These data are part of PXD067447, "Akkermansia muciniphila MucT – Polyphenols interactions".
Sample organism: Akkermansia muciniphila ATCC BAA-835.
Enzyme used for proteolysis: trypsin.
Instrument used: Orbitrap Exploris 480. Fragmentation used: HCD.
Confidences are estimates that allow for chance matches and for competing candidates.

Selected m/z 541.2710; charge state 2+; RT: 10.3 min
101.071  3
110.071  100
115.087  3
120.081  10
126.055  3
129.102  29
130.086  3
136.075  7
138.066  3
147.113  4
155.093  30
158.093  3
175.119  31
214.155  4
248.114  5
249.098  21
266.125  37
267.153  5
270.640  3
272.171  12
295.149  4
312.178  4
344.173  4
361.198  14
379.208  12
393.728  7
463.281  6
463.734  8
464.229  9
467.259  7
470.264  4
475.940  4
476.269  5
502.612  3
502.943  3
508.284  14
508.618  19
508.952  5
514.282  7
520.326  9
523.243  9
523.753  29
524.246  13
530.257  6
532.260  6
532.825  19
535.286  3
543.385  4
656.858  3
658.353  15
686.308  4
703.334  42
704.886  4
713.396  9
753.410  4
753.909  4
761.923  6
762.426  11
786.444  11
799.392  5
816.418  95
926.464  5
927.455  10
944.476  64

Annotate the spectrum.
  175.119 y1
  312.178 y2
  270.640 y4++
  703.334 y5
  816.418 y6
  944.476 y7
  266.125 b2
  379.208 b3
  158.093 y1-NH3
  295.149 y2-NH3
  523.243 y4-NH3
  686.308 y5-NH3
  799.392 y6-NH3
  927.455 y7-NH3
  464.229 y7-NH3++
  248.114 b2-H2O
  249.098 b2-NH3
  361.198 b3-H2O
  101.071 imm. Q
  110.071 imm. H
  136.075 imm. Y

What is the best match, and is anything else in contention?
HQLYPMHR (0.99)

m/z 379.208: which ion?
mz=379.208; ion=b3; description=the first 3 residues (HQL), charge 1+